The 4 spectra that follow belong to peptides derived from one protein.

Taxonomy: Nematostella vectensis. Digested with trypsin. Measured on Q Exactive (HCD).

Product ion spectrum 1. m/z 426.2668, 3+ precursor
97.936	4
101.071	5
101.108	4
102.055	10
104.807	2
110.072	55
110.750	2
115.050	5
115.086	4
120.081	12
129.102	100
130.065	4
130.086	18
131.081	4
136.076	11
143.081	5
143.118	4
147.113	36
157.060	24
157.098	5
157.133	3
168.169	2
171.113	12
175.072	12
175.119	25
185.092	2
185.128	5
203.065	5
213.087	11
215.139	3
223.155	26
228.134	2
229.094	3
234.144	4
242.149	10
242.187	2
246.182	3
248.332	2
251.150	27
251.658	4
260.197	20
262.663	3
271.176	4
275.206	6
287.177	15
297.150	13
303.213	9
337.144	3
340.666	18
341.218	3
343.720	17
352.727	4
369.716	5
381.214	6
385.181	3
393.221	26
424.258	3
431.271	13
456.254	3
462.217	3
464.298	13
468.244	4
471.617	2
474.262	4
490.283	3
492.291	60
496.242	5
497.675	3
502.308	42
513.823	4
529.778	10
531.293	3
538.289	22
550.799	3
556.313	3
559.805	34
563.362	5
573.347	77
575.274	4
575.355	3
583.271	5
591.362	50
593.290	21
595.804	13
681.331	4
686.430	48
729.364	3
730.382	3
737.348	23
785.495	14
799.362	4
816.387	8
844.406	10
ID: HIAAVVLAAQKR (very high)
Marked peaks: 175.119 y1+, 303.213 y2+, 431.271 y3+, 502.308 y4+, 251.658 y4++, 573.347 y5+, 287.177 y5++, 686.430 y6+, 343.720 y6++, 785.495 y7+, 513.823 y10++, 251.150 b2+, 393.221 b4+, 492.291 b5+, 591.362 b6+, 352.727 b7++, 556.313 y5-NH3+, 223.155 a2+, 464.298 a5+, 563.362 a6+, 115.086 internal AA-CO, 143.081 internal AA, 143.118 internal AV-CO, 157.133 internal IA-CO, 171.113 internal AV, 185.128 internal IA, 242.149 internal AAV, 341.218 internal AAVV, 101.071 imm Q, 101.108 imm K, 110.072 imm H

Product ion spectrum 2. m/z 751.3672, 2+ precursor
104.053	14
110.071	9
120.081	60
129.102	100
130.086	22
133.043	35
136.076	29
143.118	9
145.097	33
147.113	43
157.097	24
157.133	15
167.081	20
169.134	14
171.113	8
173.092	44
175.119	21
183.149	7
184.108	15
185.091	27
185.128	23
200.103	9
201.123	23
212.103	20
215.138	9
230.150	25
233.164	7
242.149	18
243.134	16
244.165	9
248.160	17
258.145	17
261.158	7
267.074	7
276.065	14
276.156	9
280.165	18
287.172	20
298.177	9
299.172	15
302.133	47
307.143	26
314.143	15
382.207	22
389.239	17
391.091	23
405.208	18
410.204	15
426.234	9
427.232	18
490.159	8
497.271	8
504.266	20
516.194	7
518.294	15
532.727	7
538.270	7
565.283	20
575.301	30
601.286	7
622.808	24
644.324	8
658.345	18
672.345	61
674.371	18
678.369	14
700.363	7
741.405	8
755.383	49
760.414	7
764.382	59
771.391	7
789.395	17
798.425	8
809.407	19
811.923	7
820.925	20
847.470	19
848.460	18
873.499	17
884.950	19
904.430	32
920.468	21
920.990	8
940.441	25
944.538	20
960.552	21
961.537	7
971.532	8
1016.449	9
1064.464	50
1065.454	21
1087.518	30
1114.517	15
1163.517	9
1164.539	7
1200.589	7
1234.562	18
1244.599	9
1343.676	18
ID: TAELFMMITETSK (very high)
Marked peaks: 147.113 y1+, 565.283 y5+, 678.369 y6+, 809.407 y7+, 405.208 y7++, 940.441 y8+, 1087.518 y9+, 173.092 b2+, 302.133 b3+, 129.102 y1-H2O+, 130.086 y1-NH3+, 145.097 a2+, 104.053 imm M, 120.081 imm F

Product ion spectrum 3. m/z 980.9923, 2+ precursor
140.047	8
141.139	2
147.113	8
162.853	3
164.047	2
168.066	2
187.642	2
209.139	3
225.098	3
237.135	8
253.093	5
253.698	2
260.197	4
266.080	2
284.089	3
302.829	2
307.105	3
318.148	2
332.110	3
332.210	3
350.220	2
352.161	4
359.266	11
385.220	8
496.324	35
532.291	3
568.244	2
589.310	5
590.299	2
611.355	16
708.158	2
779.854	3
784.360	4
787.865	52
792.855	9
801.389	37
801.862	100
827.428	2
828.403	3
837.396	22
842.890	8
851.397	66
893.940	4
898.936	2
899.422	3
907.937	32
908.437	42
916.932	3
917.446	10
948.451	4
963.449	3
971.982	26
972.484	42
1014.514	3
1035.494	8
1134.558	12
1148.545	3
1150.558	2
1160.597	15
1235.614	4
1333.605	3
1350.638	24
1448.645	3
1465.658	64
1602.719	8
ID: RVEFGPDFSVTDDHVIK (very high)
Marked peaks: 147.113 y1+, 260.197 y2+, 359.266 y3+, 496.324 y4+, 611.355 y5+, 827.428 y7+, 1160.597 y10+, 385.220 b3+, 532.291 b4+, 589.310 b5+, 801.389 b7+, 948.451 b8+, 1035.494 b9+, 1134.558 b10+, 1235.614 b11+, 1350.638 b12+, 1465.658 b13+, 1602.719 b14+, 801.862 b14++, 851.397 b15++, 907.937 b16++, 893.940 y16-H2O++, 784.360 b7-NH3+, 1333.605 b12-NH3+, 1448.645 b13-NH3+, 792.855 b14-H2O++, 842.890 b15-NH3++, 898.936 b16-H2O++, 899.422 b16-NH3++, 971.982 p-H2O++, 972.484 p-NH3++, 209.139 internal HV-CO, 225.098 internal DH-CO, 237.135 internal HV, 253.093 internal DH, 332.110 internal TDD, 350.220 internal HVI, 352.161 internal DHV, 908.437 b16++ isotope

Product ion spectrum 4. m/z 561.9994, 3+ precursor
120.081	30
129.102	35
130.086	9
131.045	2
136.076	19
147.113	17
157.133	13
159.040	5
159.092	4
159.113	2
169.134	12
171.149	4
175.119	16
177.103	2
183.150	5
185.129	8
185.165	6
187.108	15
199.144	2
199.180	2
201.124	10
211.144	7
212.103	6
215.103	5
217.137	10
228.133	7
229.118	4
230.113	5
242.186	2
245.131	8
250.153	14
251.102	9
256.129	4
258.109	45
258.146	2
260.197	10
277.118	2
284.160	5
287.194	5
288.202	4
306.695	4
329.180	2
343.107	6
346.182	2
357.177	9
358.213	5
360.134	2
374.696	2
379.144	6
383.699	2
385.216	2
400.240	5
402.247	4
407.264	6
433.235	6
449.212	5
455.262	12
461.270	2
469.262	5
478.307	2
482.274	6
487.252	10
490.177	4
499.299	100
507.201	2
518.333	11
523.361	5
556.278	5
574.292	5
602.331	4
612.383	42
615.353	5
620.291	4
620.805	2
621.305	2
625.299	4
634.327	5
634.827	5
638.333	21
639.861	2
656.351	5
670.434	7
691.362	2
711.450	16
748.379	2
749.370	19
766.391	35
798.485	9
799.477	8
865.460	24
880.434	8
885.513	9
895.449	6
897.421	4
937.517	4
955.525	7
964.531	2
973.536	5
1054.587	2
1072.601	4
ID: ALKPLFESSVLPNLR (very high)
Marked peaks: 175.119 y1+, 288.202 y2+, 402.247 y3+, 499.299 y4+, 250.153 y4++, 612.383 y5+, 306.695 y5++, 711.450 y6+, 798.485 y7+, 885.513 y8+, 185.129 b2+, 523.361 b5+, 670.434 b6+, 799.477 b7+, 400.240 b7++, 973.536 b9+, 1072.601 b10+, 385.216 y3-NH3+, 482.274 y4-NH3+, 955.525 b9-H2O+, 1054.587 b10-H2O+, 157.133 a2+, 358.213 internal PLF, 487.252 internal PLFE, 120.081 imm F

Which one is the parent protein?
RING-type E3 ubiquitin transferase (NEMVEDRAFT_v1g244505, A7SDG7).

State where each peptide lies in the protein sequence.
TAELFMMITETSK (241-253), HIAAVVLAAQKR (276-287), RVEFGPDFSVTDDHVIK (582-598), ALKPLFESSVLPNLR (683-697).

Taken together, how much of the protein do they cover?
Covered: 57 of 752 residues = 8%.